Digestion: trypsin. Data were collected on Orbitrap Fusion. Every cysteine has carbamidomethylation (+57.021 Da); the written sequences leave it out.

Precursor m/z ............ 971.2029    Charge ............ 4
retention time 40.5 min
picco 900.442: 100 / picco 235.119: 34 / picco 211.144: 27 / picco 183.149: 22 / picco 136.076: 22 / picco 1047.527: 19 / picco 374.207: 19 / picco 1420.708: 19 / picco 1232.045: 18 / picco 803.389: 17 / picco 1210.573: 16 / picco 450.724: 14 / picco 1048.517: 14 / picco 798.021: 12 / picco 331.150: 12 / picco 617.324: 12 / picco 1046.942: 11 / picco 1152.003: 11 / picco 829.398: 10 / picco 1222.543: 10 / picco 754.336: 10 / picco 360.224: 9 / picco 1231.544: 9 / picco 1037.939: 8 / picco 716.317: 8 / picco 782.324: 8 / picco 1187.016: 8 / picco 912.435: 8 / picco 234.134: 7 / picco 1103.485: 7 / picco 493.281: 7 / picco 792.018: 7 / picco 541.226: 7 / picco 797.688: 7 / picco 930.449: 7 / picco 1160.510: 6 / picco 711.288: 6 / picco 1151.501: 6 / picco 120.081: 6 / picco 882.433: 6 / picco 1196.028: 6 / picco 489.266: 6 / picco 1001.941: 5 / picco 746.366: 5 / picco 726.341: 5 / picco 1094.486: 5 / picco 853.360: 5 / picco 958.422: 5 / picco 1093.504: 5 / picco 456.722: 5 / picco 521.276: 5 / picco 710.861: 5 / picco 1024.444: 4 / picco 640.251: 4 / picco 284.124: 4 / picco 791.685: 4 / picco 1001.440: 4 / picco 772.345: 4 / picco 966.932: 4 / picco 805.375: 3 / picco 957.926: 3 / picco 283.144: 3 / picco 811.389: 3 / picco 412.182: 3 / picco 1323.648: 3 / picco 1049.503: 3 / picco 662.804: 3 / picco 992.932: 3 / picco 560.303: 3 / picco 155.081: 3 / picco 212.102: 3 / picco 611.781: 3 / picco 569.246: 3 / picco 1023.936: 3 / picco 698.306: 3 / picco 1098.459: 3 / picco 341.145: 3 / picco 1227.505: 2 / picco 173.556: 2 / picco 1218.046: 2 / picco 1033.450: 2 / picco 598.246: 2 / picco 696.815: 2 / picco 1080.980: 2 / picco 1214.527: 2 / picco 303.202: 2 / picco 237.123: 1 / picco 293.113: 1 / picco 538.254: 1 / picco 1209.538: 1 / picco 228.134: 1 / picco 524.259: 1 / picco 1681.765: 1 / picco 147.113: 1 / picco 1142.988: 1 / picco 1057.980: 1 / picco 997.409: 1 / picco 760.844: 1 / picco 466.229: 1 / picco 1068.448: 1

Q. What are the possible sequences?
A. HPNYGFITYETSQAAHDCLNAAPLYFPGEGAEGGVK
Confidence in the match: 99%
Lower-ranked matches: none close

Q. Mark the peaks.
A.
y1 147.11
y3 303.20
y4 360.22
y5 489.27
y6 560.30
y7 617.32
y8 746.37
y9 803.39
y10 900.44
y10^2+ 450.72
y11^2+ 524.26
y12 1210.57
y13 1323.65
y14 1420.71
y14^2+ 710.86
b2 235.12
b5 569.25
b6 716.32
b7 829.40
b8 930.45
b9 1093.50
b10 1222.54
b10^2+ 611.78
b14^2+ 805.38
b17^2+ 966.93
b18^2+ 1046.94
b19^2+ 1103.49
b20^2+ 1160.51
b21^2+ 1196.03
b21^3+ 797.69
b22^2+ 1231.54
y10-18 882.43
b3-18 331.15
b7-18 811.39
b8-18 912.44
b8-18^2+ 456.72
b9-18^2+ 538.25
b12-18^2+ 696.82
b13-18^2+ 760.84
b17-18^2+ 957.93
b17-17^2+ 958.42
b18-18^2+ 1037.94
b19-18^2+ 1094.49
b20-18^2+ 1151.50
b20-17^2+ 1152.00
b21-18^2+ 1187.02
internal-PG 155.08
internal-PL-28 183.15
internal-PL 211.14
internal-PN 212.10
internal-LN 228.13
internal-PGE 284.12
internal-YE 293.11
internal-PGEG 341.15
internal-PLY 374.21
internal-PGEGA 412.18
internal-PLYF 521.28
internal-PGEGAE 541.23
immonium F 120.08
immonium Y 136.08
b21^3+ M+1 798.02
b22^2+ M+1 1232.05